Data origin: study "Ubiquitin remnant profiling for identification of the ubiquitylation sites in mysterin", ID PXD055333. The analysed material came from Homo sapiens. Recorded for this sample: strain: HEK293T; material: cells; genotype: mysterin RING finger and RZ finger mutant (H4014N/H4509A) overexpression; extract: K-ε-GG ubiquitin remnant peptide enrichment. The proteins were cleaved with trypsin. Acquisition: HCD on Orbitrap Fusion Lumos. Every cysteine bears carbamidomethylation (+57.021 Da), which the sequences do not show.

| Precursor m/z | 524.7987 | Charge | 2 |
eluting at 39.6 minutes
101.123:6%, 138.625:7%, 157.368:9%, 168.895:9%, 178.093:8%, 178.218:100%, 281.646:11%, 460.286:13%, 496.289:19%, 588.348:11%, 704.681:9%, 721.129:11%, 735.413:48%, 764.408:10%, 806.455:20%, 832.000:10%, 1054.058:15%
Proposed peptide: K(gg)AFQATLR
Reliability: 99%
PTMs: a diglycine remnant of ubiquitin on K1 | Elemental formula: C46H77N15O13 | Calculated monoisotopic mass: 1047.5825 Da | Share of listed intensity explained: 29% | Bond coverage: 4 of 7 | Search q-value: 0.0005 | Protein's organism: Homo sapiens | Order not fixed by the main ion series: A5-R8
Ion assignments:
460.286: y4
588.348: y5
735.413: y6
806.455: y7